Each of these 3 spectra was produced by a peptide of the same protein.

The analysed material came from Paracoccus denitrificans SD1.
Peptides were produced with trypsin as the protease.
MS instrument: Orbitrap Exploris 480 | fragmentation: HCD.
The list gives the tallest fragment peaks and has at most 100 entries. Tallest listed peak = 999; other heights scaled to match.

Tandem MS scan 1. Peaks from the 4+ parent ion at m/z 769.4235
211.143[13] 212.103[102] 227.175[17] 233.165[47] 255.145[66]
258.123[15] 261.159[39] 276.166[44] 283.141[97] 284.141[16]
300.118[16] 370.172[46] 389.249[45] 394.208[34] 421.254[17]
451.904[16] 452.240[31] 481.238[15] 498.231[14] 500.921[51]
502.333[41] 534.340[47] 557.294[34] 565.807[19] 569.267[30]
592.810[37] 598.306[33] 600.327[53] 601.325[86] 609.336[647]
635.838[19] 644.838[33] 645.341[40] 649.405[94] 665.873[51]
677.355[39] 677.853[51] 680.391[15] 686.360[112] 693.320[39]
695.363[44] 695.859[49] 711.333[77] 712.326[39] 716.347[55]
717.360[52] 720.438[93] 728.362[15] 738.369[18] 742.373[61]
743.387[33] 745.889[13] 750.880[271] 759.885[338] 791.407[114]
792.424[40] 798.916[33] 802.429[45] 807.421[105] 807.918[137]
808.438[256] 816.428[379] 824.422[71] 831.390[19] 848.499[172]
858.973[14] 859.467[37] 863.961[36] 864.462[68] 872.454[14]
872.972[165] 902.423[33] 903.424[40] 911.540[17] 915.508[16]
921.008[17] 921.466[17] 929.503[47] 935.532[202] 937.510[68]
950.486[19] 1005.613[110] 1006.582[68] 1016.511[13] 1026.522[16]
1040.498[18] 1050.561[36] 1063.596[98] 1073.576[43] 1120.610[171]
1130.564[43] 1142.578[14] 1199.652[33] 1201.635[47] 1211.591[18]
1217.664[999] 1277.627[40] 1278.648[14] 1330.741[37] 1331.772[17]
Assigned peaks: 211.143 = int(PL), 212.103 = int(PGG), 227.175 = int(LI), 233.165 = int(FL-CO), 261.159 = int(FL), 276.166 = y2, 283.141 = int(PGGA), 370.172 = int(PGGAS), 389.249 = y3, 394.208 = int(PPAGA), 481.238 = int(PPAGAS), 502.333 = y4, 557.294 = b11-NH3++, 565.807 = b11++, 592.810 = b12-NH3++, 598.306 = b5, 600.327 = y13-H2O++, 601.325 = b12++, 609.336 = y13++, 635.838 = b13-H2O++, 644.838 = b13++, 645.341 = b13++ 13C, 649.405 = y5, 665.873 = y14++, 677.355 = b6-H2O, 686.360 = b14-H2O++, 695.363 = b6, 720.438 = y6, 750.880 = b15-H2O++, 759.885 = b15++, 791.407 = b7-NH3, 807.421 = b16-H2O++, 807.918 = b16-NH3++, 808.438 = b7, 816.428 = b16++, 848.499 = y8, 863.961 = b17-H2O++, 864.462 = b17-NH3++, 872.972 = b17++, 921.008 = b18-NH3++, 929.503 = b18++, 935.532 = y9, 937.510 = y19++, 1006.582 = y10, 1063.596 = y11, 1073.576 = b10, 1120.610 = y12, 1199.652 = y13-H2O, 1201.635 = b12, 1217.664 = y13, 1278.648 = b27-NH3++, 1330.741 = y14
Match: QANQRPLPPAGASTELIIPGGASGAAFLITR
Match probability: 99%

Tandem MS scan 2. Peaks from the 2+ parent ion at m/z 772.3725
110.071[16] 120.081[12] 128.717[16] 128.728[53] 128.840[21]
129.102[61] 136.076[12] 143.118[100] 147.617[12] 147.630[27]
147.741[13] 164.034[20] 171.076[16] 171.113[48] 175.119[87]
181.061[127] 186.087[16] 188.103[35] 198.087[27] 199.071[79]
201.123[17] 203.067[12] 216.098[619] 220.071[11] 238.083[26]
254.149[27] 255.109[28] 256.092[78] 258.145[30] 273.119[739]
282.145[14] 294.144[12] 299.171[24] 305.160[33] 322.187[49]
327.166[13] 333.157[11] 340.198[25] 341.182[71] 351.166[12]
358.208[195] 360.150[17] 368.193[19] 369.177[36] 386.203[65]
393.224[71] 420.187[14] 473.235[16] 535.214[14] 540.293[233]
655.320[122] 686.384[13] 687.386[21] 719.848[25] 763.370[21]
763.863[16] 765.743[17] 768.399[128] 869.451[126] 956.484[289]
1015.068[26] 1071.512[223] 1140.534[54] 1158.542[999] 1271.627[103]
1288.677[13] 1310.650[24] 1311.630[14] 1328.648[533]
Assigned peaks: 120.081 = imm. F, 143.118 = int(GI-CO), 171.113 = int(GI), 175.119 = y1, 186.087 = int(QG), 188.103 = a2, 198.087 = b2-H2O, 199.071 = b2-NH3, 201.123 = int(IS), 203.067 = int(SD), 216.098 = b2, 255.109 = b3-H2O, 256.092 = b3-NH3, 258.145 = int(GIS), 273.119 = b3, 299.171 = int(QGI), 305.160 = y2-NH3, 322.187 = y2, 358.208 = a4, 368.193 = b4-H2O, 369.177 = b4-NH3, 386.203 = b4, 393.224 = y3, 473.235 = b5, 540.293 = y4, 655.320 = y5, 719.848 = y13-H2O++, 763.370 = parent-H2O++, 763.863 = parent-NH3++, 768.399 = y6, 869.451 = y7, 956.484 = y8, 1071.512 = y9, 1140.534 = y10-H2O, 1158.542 = y10, 1271.627 = y11, 1311.630 = y12-NH3, 1328.648 = y12
Match: SQGISDSTLDFAFR
Match probability: 99%

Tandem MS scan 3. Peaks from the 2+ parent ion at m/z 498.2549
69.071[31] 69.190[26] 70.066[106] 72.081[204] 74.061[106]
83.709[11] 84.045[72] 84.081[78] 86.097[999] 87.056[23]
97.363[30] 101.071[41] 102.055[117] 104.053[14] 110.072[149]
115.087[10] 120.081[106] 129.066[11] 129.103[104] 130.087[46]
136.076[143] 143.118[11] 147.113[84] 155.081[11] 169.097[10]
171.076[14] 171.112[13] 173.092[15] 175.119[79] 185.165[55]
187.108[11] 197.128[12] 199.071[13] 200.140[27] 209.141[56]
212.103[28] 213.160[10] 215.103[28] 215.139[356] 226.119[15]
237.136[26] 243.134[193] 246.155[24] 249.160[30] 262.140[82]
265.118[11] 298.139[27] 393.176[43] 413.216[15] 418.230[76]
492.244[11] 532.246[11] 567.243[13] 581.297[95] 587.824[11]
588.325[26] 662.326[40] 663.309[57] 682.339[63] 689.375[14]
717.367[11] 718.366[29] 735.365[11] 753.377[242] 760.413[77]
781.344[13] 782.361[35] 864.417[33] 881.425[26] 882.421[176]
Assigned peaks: 72.081 = imm. V, 74.061 = imm. T, 84.045 = imm. E-H2O, 84.081 = imm. K-NH3, 86.097 = imm. L/I, 102.055 = imm. E, 129.103 = y1-H2O, 130.087 = y1-NH3, 136.076 = imm. Y, 147.113 = y1, 155.081 = int(AT-H2O), 173.092 = int(AT), 187.108 = int(VD-CO), 215.103 = int(VD), 215.139 = a2, 243.134 = b2, 262.140 = y2, 265.118 = int(TY), 393.176 = int(ATYG), 418.230 = y4, 581.297 = y5, 682.339 = y6, 735.365 = y7-H2O, 753.377 = y7, 864.417 = y8-H2O, 882.421 = y8
Match: IEATYGVDK
Match probability: 99%

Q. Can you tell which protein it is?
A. Lytic murein transglycosylase (Pden_1653, A1B2K6).

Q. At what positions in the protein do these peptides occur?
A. SQGISDSTLDFAFR (66-79), IEATYGVDK (131-139), QANQRPLPPAGASTELIIPGGASGAAFLITR (292-322).

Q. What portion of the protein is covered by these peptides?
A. Covered residues: 54/424 (13%).